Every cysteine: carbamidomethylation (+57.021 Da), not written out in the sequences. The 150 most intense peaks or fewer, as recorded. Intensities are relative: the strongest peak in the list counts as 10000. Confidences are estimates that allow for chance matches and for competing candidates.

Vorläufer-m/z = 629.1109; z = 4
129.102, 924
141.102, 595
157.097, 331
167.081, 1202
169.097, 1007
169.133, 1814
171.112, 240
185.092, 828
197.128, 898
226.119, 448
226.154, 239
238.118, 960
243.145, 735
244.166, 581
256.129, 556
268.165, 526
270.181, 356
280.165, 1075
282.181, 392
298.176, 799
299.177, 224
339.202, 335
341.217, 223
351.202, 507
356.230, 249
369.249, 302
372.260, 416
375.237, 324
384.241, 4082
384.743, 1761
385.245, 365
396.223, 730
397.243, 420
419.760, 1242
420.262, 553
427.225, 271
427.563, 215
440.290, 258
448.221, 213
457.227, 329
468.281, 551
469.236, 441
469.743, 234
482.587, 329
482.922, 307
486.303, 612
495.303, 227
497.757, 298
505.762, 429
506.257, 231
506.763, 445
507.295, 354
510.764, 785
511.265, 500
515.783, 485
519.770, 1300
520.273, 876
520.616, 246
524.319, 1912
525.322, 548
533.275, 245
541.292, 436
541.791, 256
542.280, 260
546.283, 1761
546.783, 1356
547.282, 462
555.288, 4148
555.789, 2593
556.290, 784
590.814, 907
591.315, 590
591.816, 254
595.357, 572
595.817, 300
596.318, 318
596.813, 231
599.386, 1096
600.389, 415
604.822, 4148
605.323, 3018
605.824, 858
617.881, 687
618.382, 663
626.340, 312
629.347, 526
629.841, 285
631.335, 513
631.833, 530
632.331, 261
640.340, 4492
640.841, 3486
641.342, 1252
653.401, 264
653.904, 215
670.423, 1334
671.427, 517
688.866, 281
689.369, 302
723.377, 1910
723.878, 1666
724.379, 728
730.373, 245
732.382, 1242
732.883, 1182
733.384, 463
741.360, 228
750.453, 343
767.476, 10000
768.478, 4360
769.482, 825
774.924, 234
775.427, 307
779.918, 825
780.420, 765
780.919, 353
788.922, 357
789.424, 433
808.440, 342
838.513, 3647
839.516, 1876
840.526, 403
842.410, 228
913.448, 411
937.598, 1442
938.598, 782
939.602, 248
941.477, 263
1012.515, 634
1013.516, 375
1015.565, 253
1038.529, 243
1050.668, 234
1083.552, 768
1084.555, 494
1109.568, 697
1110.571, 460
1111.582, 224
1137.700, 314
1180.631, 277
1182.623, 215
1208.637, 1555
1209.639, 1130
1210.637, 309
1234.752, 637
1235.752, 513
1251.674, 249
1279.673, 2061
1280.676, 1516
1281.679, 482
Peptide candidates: {"PVAARQGQETAVAPSLVAPALNKPK": "99%"}
Molecular formula: C111H189N33O33
Monoisotopic mass: 2512.4126 Da
Precursor mass error: +0.8 ppm
Intensity explained: 85%
Species: Homo sapiens
Measured neutral mass: 2512.414 Da
Stretches of unproven order: P1-V2, Q6-Q8, E9-T10, P24-K25
Interpreted peaks: 129.102 [y_1-H2O]; 141.102 [int AP-CO]; 157.097 [int PS-CO]; 167.081 [int PS-H2O]; 169.097 [int AP]; 169.133 [a_2]; 171.112 [int VA]; 185.092 [int PS]; 197.128 [b_2]; 226.154 [y_2-H2O]; 238.118 [int APS-H2O]; 243.145 [int NK]; 244.166 [y_2]; 256.129 [int APS]; 268.165 [b_3]; 280.165 [int PSL-H2O]; 282.181 [int PAL]; 298.176 [int PSL]; 299.177 [int PSL M+1]; 339.202 [b_4]; 356.230 [int LNK]; 372.260 [y_3]; 384.241 [y_7(2+)]; 384.743 [y_7(2+) M+1]; 385.245 [y_7(2+) M+2]; 396.223 [int PALN]; 397.243 [int PSLV]; 419.760 [y_8(2+)]; 420.262 [y_8(2+) M+1]; 468.281 [int PSLVA]; 486.303 [y_4]; 495.303 [b_5]; 510.764 [b_10-H2O(2+)]; 511.265 [b_10-H2O(2+) M+1]; 519.770 [b_10(2+)]; 520.273 [b_10(2+) M+1]; 524.319 [int PALNK]; 525.322 [int PALNK M+1]; 546.283 [b_11-H2O(2+)]; 546.783 [b_11-H2O(2+) M+1]; 547.282 [b_11-H2O(2+) M+2]; 555.288 [b_11(2+)]; 555.789 [b_11(2+) M+1]; 556.290 [b_11(2+) M+2]; 595.817 [b_12-H2O(2+)]; 596.318 [b_12-H2O(2+) M+1]; 599.386 [y_5]; 600.389 [y_5 M+1]; 604.822 [b_12(2+)]; 605.323 [b_12(2+) M+1]; 605.824 [b_12(2+) M+2]; 617.881 [y_12(2+)]; 618.382 [y_12(2+) M+1]; 631.335 [b_13-H2O(2+)]; 631.833 [b_13-NH3(2+)]; 632.331 [b_13-NH3(2+) M+1]; 640.340 [b_13(2+)]; 640.841 [b_13(2+) M+1]; 641.342 [b_13(2+) M+2]; 653.401 [y_13(2+)]; 653.904 [y_13(2+) M+1]; 670.423 [y_6]; 671.427 [y_6 M+1]; 688.866 [b_14(2+)]; 689.369 [b_14(2+) M+1]; 723.377 [b_15-H2O(2+)]; 723.878 [b_15-H2O(2+) M+1]; 724.379 [b_15-H2O(2+) M+2]; 732.382 [b_15(2+)]; 732.883 [b_15(2+) M+1]; 733.384 [b_15(2+) M+2]; 750.453 [y_7-NH3]; 767.476 [y_7]; 768.478 [y_7 M+1]; 769.482 [y_7 M+2]; 779.918 [b_16-H2O(2+)]; 780.420 [b_16-H2O(2+) M+1]; 780.919 [b_16-H2O(2+) M+2]; 788.922 [b_16(2+)]; 789.424 [b_16(2+) M+1]; 808.440 [b_8]; 838.513 [y_8]; 839.516 [y_8 M+1]; 840.526 [y_8 M+2]; 1038.529 [b_10]; 1050.668 [y_10]; 1109.568 [b_11]; 1110.571 [b_11 M+1]; 1111.582 [b_11 M+2]; 1137.700 [y_11]; 1208.637 [b_12]; 1209.639 [b_12 M+1]; 1210.637 [b_12 M+2]; 1234.752 [y_12]; 1235.752 [y_12 M+1]; 1251.674 [a_13]; 1279.673 [b_13]; 1280.676 [b_13 M+1]; 1281.679 [b_13 M+2]

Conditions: The biological material was derived from Homo sapiens. Precursors were fragmented using HCD.